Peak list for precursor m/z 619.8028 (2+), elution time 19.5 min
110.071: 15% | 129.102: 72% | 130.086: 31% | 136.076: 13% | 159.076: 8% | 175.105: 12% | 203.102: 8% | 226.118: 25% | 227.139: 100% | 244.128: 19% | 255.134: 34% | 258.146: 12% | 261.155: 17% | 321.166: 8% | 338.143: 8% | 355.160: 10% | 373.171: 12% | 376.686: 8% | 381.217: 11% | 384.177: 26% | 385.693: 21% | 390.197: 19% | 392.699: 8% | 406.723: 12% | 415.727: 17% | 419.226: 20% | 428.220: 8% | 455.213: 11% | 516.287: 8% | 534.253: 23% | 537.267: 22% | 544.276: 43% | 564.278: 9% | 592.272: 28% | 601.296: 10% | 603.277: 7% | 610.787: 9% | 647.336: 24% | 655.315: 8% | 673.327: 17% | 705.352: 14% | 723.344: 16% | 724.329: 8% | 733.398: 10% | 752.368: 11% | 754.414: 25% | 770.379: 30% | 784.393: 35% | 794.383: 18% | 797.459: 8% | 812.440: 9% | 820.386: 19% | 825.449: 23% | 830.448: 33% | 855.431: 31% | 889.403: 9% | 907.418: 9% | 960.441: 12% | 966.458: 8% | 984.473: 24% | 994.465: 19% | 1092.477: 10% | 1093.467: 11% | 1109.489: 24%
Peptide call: [+26.0157]-DLEAHIDSANK
Estimated confidence: 0.85
Precursor error: -2.3 ppm | Explained intensity: 52% | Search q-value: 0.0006 | Order not fixed by the main ion series: D1-L2, N10-K11
Fragment annotation: {"y2": 261.155, "y4": 419.226, "y5": 534.253, "y6": 647.336, "y7": 784.393, "y7^2": 392.699, "y8": 855.431, "y8^2": 428.220, "y9": 984.473, "b2": 255.134, "b3": 384.177, "b4": 455.213, "b5": 592.272, "b6": 705.352, "b7": 820.386, "b8": 907.418, "y1-H2O": 129.102, "y1-NH3": 130.086, "y2-NH3": 244.128, "y9-H2O": 966.458, "b8-H2O": 889.403, "b9-H2O": 960.441, "a2": 227.139, "a5": 564.278, "internal-SA": 159.076, "internal-EAH": 338.143, "immonium H": 110.071}

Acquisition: The peptides come from proteins digested with trypsin. Recorded with HCD fragmentation (instrument: Orbitrap Fusion Lumos).